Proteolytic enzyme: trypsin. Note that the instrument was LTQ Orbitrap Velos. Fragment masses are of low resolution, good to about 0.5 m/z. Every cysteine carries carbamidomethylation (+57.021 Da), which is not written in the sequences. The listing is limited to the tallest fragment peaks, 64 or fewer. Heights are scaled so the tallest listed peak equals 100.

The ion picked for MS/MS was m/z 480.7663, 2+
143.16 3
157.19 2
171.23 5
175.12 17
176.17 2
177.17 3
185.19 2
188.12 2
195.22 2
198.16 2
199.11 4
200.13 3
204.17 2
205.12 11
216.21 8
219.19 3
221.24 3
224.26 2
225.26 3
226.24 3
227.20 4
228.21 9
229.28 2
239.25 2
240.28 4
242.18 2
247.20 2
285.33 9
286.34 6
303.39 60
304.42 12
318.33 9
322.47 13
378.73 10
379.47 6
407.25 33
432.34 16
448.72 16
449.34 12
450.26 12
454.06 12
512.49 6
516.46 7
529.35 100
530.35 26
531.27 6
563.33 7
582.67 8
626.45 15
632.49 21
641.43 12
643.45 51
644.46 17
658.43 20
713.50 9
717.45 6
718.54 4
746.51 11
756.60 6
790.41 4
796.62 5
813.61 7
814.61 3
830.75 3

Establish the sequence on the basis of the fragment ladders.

Charge 2+ and m/z 480.7663 put the neutral mass of the precursor at 959.518 Da.

y ions: C-terminus first, starting mass water plus a proton (19.018):
y1 175.12: +156.10 = R
y2 303.39: +128.27 = K/Q
y4 529.35: +225.96 = a gap that fits E + P, or L/I + L/I (order open)
y5 643.45: +114.10 = N
y6 756.60: +113.15 = L/I
y7 813.61: +57.01 = G
Step from the last y ion to MH+: 146.92 = F

Reading from the N-terminal end, the b series starts at a proton (1.007):
b2 205.12: +204.11 = a gap that fits F + G, or G + M(+15.99) (order open)
b3 318.33: +113.21 = L/I
b 658.43: +340.10 = a gap of unknown composition
MH+ - H2O - last b ion: 284.08 = a gap that fits F + H, or H + M(+15.99), or K/Q + R (order open)

Combined: FGLN[225.96](K/Q)R. These steps give only the mass of each gap. Each L may be isoleucine.

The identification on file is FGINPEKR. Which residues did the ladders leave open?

Gap 225.96 -> PE (226.095)
Total: 959.519 Da calculated, 959.518 Da from the precursor.

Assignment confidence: firm, 99%
Fragment assignments: y1 (175.12); y2 (303.39); y4 (529.35); y5 (643.45); y5^2 (322.47); y6 (756.60); y6^2 (378.73); y7 (813.61); y7^2 (407.25); b2 (205.12); b3 (318.33); b6 (658.43); y1-H2O (157.19); y2-H2O (285.33); y5-NH3 (626.45); b6-NH3 (641.43); a2 (177.17); y3 or b4 (432.34); y4+i (530.35); y5+i (644.46); y7+i (814.61)